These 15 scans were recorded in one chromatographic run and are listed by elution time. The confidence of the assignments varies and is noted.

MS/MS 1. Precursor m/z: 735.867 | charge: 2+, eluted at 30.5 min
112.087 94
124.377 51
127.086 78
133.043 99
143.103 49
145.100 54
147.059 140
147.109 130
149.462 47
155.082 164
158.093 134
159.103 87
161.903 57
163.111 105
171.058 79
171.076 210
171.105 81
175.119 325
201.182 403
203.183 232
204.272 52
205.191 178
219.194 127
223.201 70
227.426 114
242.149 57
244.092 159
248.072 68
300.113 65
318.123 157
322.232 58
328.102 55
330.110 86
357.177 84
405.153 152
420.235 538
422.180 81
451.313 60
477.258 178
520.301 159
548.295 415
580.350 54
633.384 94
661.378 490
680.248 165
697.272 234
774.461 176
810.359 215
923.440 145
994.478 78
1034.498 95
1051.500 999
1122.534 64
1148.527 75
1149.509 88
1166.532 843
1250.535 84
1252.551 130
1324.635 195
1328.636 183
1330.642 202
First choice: (+304.21)-DGALIC(+71.04)TSC(+57.02)R
How sure: 75%
Explained peaks:
  175.119 y1 +R
  422.180 y3 +SC(+57.02)
  697.272 y5 +C(+71.04)T
  810.359 y6 +I
  923.440 y7 +L
  994.478 y8 +A
  1051.500 y9 +G
  420.235 b1 +(+304.21)-D
  477.258 b2 +G
  548.295 b3 +A
  661.378 b4 +L
  774.461 b5 +I
  158.093 y1-NH3
  318.123 y2-NH3
  405.153 y3-NH3
  680.248 y5-NH3
  520.301 a3
  633.384 a4
  242.149 int. GAL
  112.087 immonium R-NH3
  133.043 immonium C(cam)

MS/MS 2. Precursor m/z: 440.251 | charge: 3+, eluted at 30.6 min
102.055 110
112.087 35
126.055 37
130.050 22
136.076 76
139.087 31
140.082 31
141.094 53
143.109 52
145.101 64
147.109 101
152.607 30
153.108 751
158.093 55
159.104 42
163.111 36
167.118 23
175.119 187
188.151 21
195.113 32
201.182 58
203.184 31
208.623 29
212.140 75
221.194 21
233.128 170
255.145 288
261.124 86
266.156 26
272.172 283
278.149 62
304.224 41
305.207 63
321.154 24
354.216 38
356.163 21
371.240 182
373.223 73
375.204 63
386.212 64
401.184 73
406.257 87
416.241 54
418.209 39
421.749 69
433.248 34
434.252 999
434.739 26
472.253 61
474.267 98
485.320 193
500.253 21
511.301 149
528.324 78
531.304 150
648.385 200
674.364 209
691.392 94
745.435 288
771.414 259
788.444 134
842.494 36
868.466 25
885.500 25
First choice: (+304.21)-EPPYR(+0.98)VPR
How sure: 90%
Explained peaks:
  175.119 y1 +R
  272.172 y2 +P
  371.240 y3 +V
  528.324 y4 +R(+0.98)
  691.392 y5 +Y
  788.444 y6 +P
  885.500 y7 +P
  434.252 b1 +(+304.21)-E
  531.304 b2 +P
  158.093 y1-NH3
  255.145 y2-NH3
  354.216 y3-NH3
  511.301 y4-NH3
  674.364 y5-NH3
  771.414 y6-NH3
  386.212 y6-NH3++
  868.466 y7-NH3
  434.739 y7-NH3++
  406.257 a1
  167.118 int. PP-CO
  195.113 int. PP
  233.128 int. PY-CO
  261.124 int. PY
  321.154 int. YR(+0.98)
  418.209 int. PYR(+0.98)
  102.055 immonium E
  112.087 immonium R-NH3
  136.076 immonium Y

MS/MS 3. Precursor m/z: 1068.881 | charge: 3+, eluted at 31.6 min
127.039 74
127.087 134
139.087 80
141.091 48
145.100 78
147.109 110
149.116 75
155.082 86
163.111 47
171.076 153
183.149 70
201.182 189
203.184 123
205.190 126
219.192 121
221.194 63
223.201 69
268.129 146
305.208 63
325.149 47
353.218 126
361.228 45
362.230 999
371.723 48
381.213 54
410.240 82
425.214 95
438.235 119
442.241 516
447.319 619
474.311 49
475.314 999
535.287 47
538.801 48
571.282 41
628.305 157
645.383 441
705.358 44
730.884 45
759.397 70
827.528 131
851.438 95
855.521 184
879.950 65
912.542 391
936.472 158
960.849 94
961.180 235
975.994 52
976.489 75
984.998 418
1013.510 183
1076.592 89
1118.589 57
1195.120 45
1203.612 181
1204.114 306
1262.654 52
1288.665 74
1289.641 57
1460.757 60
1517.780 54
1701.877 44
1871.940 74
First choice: unidentified

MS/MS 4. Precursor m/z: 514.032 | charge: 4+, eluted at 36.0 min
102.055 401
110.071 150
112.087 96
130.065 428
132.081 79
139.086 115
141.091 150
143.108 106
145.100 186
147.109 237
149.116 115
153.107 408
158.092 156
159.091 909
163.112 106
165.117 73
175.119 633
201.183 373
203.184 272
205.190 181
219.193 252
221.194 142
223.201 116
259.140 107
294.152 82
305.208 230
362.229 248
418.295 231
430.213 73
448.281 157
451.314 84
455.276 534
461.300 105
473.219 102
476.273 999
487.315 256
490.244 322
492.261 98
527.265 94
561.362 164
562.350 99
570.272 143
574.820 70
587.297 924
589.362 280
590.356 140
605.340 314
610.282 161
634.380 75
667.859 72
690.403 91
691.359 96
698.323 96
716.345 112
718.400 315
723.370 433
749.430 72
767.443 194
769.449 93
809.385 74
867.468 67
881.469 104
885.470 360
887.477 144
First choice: (+304.21)-GNLEWK(+304.21)EPPSMR as its M+1 isotope
How sure: 99%
Explained peaks:
  175.119 y1 +R
  490.244 y4 +PSM
  587.297 y5 +P
  294.152 y5++
  716.345 y6 +E
  574.820 y7++ +K(+304.21)
  667.859 y8++ +W
  362.229 b1 +(+304.21)-G
  476.273 b2 +N
  589.362 b3 +L
  718.400 b4 +E
  158.092 y1-NH3
  473.219 y4-NH3
  570.272 y5-NH3
  698.323 y6-H2O
  723.370 y9-H2O++
  448.281 a2
  561.362 a3
  562.350 int. K(+304.21)E
  102.055 immonium E
  112.087 immonium R-NH3
  159.091 immonium W

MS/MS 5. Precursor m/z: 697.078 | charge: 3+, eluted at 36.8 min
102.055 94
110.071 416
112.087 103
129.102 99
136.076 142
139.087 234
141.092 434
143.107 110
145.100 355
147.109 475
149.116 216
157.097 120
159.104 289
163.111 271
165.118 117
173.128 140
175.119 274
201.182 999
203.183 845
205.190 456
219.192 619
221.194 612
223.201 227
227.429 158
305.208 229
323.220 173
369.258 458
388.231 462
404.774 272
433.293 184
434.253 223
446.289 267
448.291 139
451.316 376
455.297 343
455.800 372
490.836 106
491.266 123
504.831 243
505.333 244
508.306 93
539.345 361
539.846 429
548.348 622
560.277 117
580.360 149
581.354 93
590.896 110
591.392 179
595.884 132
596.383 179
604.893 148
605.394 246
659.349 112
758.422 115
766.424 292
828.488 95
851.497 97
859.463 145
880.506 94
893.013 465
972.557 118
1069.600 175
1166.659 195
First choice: (+304.21)-E(+57.02)K(+304.21)PPITVVGDVGGR
How sure: 35%
Explained peaks:
  175.119 y1 +R
  388.231 y4 +VGG
  560.277 y6 +GD
  659.349 y7 +V
  758.422 y8 +V
  859.463 y9 +T
  972.557 y10 +I
  1069.600 y11 +P
  1166.659 y12 +P
  851.497 b10++
  112.087 immonium R-NH3

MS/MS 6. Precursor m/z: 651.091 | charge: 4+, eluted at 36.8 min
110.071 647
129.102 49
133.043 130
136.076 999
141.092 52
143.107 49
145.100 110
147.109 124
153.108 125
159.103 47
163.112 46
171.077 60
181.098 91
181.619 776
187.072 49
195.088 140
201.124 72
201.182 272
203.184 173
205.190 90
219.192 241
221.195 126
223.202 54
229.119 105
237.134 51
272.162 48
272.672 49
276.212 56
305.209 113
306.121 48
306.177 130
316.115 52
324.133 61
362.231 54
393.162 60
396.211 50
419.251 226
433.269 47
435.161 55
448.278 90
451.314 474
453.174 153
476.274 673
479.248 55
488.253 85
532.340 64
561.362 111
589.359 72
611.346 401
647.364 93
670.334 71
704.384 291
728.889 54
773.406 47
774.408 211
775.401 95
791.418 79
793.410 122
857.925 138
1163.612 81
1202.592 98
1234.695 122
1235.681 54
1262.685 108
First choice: (+304.21)-NLD(+57.02)STTVAVHGEEIYC(+57.02)K(+304.21)
How sure: 65%
Explained peaks:
  451.314 y1 +K(+304.21)
  611.346 y2 +C(+57.02)
  306.177 y2++
  774.408 y3 +Y
  1202.592 y7
  670.334 y8++ +H
  419.251 b1 +(+304.21)-N
  532.340 b2 +L
  704.384 b3 +D(+57.02)
  791.418 b4 +S
  1163.612 b8
  1262.685 b9 +V
  728.889 b11++ +HG
  793.410 b12++ +E
  857.925 b13++ +E
  773.406 b4-H2O
  1234.695 a9
  187.072 int. GE
  195.088 int. HG
  201.124 int. TV
  237.134 int. VH
  316.115 int. GEE
  453.174 int. HGEE
  110.071 immonium H
  133.043 immonium C(cam)
  136.076 immonium Y
  305.209 cleaved tag

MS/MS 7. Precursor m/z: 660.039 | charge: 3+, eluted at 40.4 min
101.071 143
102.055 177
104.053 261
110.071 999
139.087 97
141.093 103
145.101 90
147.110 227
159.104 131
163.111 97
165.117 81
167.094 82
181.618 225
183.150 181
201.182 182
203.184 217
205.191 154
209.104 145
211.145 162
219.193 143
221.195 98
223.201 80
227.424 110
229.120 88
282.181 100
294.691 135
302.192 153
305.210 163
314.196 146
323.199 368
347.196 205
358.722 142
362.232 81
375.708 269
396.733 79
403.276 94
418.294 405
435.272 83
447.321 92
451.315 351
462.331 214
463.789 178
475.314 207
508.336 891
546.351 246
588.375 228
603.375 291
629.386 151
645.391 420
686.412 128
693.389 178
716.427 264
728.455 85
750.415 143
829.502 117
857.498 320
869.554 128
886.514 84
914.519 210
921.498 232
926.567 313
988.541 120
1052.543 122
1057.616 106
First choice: (+304.21)-LQM(+15.99)VEMPLAH(+57.02)K(+304.21)
How sure: 75%
Explained peaks:
  451.315 y1 +K(+304.21)
  645.391 y2 +H(+57.02)
  323.199 y2++
  716.427 y3 +A
  358.722 y3++
  829.502 y4 +L
  926.567 y5 +P
  463.789 y5++
  1057.616 y6 +M
  418.294 b1 +(+304.21)-L
  546.351 b2 +Q
  693.389 b3 +M(+15.99)
  921.498 b5 +VE
  1052.543 b6 +M
  629.386 b3-CH4SO
  728.455 b4-CH4SO
  857.498 b5-CH4SO
  988.541 b6-CH4SO
  282.181 int. PLA
  101.071 immonium Q
  102.055 immonium E
  104.053 immonium M
  110.071 immonium H
  305.210 cleaved tag

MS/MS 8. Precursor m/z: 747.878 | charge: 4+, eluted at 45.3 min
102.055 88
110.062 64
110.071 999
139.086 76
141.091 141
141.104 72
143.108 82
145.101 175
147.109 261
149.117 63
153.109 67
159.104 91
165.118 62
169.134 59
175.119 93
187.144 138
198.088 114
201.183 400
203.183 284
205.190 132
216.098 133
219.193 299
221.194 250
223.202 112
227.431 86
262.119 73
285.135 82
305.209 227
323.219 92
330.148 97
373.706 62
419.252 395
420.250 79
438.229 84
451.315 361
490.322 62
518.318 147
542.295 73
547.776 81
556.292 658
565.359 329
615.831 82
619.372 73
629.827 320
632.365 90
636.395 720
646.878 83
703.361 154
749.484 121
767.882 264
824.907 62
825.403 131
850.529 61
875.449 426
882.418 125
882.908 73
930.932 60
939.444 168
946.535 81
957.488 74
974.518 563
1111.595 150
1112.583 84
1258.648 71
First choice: (+304.21)-NVNNEVHFFENN(+0.98)NFNTIANK(+304.21)
How sure: 55%
Next best: (+304.21)-NVNNEVHFFEN(+0.98)NNFNTIANK(+304.21), 35%; (+304.21)-NVNNEVHFFENNN(+0.98)FNTIANK(+304.21), 5%
The site of the modification is ambiguous.
Explained peaks (first sequence):
  451.315 y1 +K(+304.21)
  565.359 y2 +N
  636.395 y3 +A
  749.484 y4 +I
  850.529 y5 +T
  419.252 b1 +(+304.21)-N
  518.318 b2 +V
  632.365 b3 +N
  875.449 b5 +NE
  974.518 b6 +V
  556.292 b7++ +H
  1258.648 b8 +F
  629.827 b8++
  703.361 b9++ +F
  767.882 b10++ +E
  824.907 b11++ +N
  882.418 b12++ +N(+0.98)
  939.444 b13++ +N
  619.372 y3-NH3
  957.488 b6-NH3
  547.776 b7-NH3++
  930.932 b13-NH3++
  490.322 a2
  198.088 int. NT-H2O
  216.098 int. NT
  262.119 int. NF
  285.135 int. HF
  102.055 immonium E
  110.071 immonium H

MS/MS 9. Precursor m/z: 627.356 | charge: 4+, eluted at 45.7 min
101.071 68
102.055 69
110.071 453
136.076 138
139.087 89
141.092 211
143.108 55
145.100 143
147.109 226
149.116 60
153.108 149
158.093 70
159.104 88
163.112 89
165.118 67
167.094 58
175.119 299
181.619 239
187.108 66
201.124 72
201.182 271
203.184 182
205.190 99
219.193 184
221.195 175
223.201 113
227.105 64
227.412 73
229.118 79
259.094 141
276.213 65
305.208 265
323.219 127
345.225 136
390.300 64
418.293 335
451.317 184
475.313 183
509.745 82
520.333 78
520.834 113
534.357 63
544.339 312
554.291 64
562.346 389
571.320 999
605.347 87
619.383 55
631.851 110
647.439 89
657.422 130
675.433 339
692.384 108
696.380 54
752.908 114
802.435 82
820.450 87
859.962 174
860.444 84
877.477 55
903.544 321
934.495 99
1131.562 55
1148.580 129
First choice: (+304.21)-IGSLIDVNQSK(+304.21)D(+57.02)PEGLR
How sure: 75%
Explained peaks:
  175.119 y1 +R
  345.225 y3 +GL
  571.320 y5 +PE
  631.851 y8++ +SK(+304.21)D(+57.02)
  752.908 y10++ +NQ
  802.435 y11++ +V
  859.962 y12++ +D
  418.293 b1 +(+304.21)-I
  475.313 b2 +G
  562.346 b3 +S
  675.433 b4 +L
  903.544 b6 +ID
  158.093 y1-NH3
  554.291 y5-NH3
  544.339 b3-H2O
  657.422 b4-H2O
  390.300 a1
  534.357 a3
  647.439 a4
  201.124 int. SL
  229.118 int. ID
  692.384 int. SK(+304.21)D(+57.02)
  820.450 int. QSK(+304.21)D(+57.02)
  101.071 immonium Q
  102.055 immonium E

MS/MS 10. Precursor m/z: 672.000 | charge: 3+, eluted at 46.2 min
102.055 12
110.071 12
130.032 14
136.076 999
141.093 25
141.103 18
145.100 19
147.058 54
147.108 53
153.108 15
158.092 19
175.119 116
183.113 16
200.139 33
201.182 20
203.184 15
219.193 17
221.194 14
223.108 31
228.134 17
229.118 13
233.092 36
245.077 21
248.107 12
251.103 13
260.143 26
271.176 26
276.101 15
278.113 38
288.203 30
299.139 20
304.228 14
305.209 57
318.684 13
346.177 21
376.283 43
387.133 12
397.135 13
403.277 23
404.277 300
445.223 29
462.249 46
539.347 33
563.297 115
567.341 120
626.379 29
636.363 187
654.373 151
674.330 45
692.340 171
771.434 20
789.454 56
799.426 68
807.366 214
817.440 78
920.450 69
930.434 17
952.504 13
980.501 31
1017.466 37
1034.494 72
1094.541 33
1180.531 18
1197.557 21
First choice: (+304.21)-VYSYYNLDETC(+71.04)IR
How sure: 90%
Explained peaks:
  175.119 y1 +R
  288.203 y2 +I
  462.249 y3 +C(+71.04)
  563.297 y4 +T
  692.340 y5 +E
  807.366 y6 +D
  920.450 y7 +L
  1034.494 y8 +N
  1197.557 y9 +Y
  404.277 b1 +(+304.21)-V
  567.341 b2 +Y
  654.373 b3 +S
  817.440 b4 +Y
  980.501 b5 +Y
  1094.541 b6 +N
  158.092 y1-NH3
  271.176 y2-NH3
  445.223 y3-NH3
  674.330 y5-H2O
  1017.466 y8-NH3
  1180.531 y9-NH3
  636.363 b3-H2O
  799.426 b4-H2O
  376.283 a1
  539.347 a2
  626.379 a3
  952.504 a5
  200.139 int. NL-CO
  223.108 int. YS-CO
  228.134 int. NL
  229.118 int. LD
  233.092 int. YS-H2O
  245.077 int. DE
  248.107 int. TC(+71.04)-CO
  251.103 int. YS
  276.101 int. TC(+71.04)
  278.113 int. YN
  102.055 immonium E
  136.076 immonium Y

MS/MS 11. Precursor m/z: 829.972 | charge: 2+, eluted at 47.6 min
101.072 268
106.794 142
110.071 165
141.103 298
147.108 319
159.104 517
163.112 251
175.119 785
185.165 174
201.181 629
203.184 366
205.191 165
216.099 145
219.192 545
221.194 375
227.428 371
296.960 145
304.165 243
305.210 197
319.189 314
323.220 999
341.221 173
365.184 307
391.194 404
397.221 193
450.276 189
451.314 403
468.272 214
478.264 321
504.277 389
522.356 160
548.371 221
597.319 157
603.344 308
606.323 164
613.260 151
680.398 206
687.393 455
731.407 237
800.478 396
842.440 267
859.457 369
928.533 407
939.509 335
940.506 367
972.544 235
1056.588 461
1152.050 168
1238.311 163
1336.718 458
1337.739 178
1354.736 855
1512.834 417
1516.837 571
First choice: (+304.21)-Q(-17.03)LGTIQQVISER
How sure: 70%
Explained peaks:
  175.119 y1 +R
  304.165 y2 +E
  391.194 y3 +S
  504.277 y4 +I
  603.344 y5 +V
  731.407 y6 +Q
  859.457 y7 +Q
  972.544 y8 +I
  687.393 b4
  800.478 b5 +I
  928.533 b6 +Q
  1056.588 b7 +Q
  842.440 y7-NH3
  478.264 y8-NH3++
  101.072 immonium Q
  305.210 cleaved tag

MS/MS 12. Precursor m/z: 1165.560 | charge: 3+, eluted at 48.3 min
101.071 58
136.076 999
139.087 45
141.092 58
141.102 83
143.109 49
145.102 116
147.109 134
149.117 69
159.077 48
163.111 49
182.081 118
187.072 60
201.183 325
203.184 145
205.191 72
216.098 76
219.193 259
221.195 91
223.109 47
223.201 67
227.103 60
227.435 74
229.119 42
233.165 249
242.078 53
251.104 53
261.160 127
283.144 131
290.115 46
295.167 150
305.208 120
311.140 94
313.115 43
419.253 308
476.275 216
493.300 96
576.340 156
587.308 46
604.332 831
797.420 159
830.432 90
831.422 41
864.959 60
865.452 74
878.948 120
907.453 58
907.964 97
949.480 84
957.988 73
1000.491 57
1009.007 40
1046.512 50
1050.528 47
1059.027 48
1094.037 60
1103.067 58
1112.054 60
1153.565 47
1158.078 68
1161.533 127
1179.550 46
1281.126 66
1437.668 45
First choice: (+304.21)-NGQPESEDK(+304.21)YGTTTSQLDADGSYFLY
How sure: 99%
Explained peaks:
  182.081 y1 +Y
  295.167 y2 +L
  419.253 b1 +(+304.21)-N
  476.275 b2 +G
  604.332 b3 +Q
  830.432 b5 +PE
  1046.512 b7 +SE
  1161.533 b8 +D
  797.420 b9++ +K(+304.21)
  878.948 b10++ +Y
  907.453 b11++ +G
  957.988 b12++ +T
  1059.027 b14++ +TT
  1437.668 y23-NH3++
  587.308 b3-NH3
  949.480 b12-NH3++
  1050.528 b14-NH3++
  1094.037 b15-NH3++
  1158.078 b16-NH3++
  576.340 a3
  159.077 int. GT
  187.072 int. DA
  216.098 int. SQ
  223.109 int. SY-CO
  227.103 int. PE
  229.119 int. LD
  233.165 int. FL-CO
  251.104 int. SY
  261.160 int. FL
  283.144 int. YF-CO
  311.140 int. YF
  101.071 immonium Q
  136.076 immonium Y

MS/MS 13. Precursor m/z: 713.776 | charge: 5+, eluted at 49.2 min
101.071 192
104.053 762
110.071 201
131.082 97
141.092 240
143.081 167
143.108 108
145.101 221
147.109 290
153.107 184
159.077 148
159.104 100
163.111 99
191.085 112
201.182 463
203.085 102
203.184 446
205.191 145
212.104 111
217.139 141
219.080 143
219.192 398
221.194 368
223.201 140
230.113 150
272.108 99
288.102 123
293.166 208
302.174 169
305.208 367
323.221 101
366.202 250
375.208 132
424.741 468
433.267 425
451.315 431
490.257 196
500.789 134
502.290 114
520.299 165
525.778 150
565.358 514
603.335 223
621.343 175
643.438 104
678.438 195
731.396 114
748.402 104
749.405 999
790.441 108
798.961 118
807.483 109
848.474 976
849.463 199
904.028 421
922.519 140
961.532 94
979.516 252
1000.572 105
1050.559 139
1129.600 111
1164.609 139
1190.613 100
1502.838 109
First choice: unknown

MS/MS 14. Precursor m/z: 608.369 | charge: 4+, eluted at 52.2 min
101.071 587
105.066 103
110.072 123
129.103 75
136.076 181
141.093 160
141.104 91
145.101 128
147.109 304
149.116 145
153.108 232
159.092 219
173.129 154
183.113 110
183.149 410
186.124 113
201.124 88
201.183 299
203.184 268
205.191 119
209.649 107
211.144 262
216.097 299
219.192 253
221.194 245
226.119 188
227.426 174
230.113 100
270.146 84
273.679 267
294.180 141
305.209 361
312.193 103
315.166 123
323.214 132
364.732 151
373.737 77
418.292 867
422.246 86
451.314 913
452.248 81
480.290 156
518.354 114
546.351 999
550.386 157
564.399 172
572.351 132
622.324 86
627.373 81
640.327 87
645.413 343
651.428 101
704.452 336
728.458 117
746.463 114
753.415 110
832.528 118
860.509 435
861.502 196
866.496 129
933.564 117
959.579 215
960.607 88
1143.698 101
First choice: (+304.21)-LQVTNVLSQPLTQAT(-18.01)VK(+304.21)
How sure: 35%
Next best: (+304.21)-LQVTNVLSQPLT(-18.01)QATVK(+304.21), 30%
The site of the modification is ambiguous.
Explained peaks (first sequence):
  451.314 y1 +K(+304.21)
  550.386 y2 +V
  704.452 y4 +AT(-18.01)
  832.528 y5 +Q
  933.564 y6 +T
  1143.698 y8 +PL
  572.351 y8++
  418.292 b1 +(+304.21)-L
  546.351 b2 +Q
  645.413 b3 +V
  746.463 b4 +T
  860.509 b5 +N
  959.579 b6 +V
  627.373 y9-H2O++
  728.458 b4-H2O
  518.354 a2
  315.166 int. VTN
  101.071 immonium Q
  305.209 cleaved tag

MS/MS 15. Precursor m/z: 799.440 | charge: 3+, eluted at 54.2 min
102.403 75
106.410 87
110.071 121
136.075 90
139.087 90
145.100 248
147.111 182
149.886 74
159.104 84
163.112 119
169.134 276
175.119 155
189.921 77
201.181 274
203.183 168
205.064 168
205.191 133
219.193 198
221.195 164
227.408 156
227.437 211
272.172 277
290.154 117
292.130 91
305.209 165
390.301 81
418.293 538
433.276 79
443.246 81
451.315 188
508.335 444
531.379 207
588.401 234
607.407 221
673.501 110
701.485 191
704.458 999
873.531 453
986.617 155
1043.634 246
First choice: (+304.21)-ILGLGDLGC(+57.02)N(+0.98)GM(+15.99)GIPVGK(+304.21)
How sure: 85%
Explained peaks:
  451.315 y1 +K(+304.21)
  508.335 y2 +G
  607.407 y3 +V
  704.458 y4 +P
  418.293 b1 +(+304.21)-I
  531.379 b2 +L
  588.401 b3 +G
  701.485 b4 +L
  873.531 b6 +GD
  986.617 b7 +L
  1043.634 b8 +G
  390.301 a1
  205.064 int. GM(+15.99)
  305.209 cleaved tag

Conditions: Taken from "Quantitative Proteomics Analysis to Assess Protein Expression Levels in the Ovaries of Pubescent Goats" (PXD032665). Biological source: Capra hircus. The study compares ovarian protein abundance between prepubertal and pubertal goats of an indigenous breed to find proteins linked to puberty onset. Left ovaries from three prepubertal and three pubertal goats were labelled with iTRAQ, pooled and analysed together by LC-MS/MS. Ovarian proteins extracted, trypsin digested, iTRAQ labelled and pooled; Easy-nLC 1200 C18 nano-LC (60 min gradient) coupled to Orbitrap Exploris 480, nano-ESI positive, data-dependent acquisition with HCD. The sample: strain: Anhui white goat; material: ovary; itraq mix: prepubertal and pubertal ovaries. Digested with trypsin.